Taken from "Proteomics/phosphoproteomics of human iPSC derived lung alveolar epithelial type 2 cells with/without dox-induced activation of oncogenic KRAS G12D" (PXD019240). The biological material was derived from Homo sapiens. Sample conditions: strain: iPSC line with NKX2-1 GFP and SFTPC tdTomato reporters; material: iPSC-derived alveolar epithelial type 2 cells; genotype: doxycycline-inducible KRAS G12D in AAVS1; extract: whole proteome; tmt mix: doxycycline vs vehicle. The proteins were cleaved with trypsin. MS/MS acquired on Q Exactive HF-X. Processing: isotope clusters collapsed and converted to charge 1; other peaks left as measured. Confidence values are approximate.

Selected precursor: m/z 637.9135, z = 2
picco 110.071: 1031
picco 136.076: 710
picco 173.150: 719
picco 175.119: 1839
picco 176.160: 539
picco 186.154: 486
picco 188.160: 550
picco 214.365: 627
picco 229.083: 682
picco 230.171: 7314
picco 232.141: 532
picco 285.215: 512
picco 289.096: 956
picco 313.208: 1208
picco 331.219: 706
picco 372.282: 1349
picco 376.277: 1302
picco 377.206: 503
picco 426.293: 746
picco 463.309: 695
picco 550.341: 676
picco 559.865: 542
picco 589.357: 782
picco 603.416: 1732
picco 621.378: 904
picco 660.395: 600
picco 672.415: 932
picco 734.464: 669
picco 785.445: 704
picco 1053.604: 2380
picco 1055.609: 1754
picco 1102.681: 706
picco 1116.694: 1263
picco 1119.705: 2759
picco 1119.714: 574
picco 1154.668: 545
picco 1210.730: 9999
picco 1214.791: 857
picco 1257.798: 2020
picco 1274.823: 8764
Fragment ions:
y1: 175.12
whole tag: 230.17
b1: 331.22
b2-18: 426.29
y3: 603.42
b4: 672.42
precursor: 1274.82
Candidate peptides:
* (tmt)-TLIDK(tmt)AR 65%
* (tmt)-TILDARK(tmt) 15%
More than one sequence is compatible with the scan.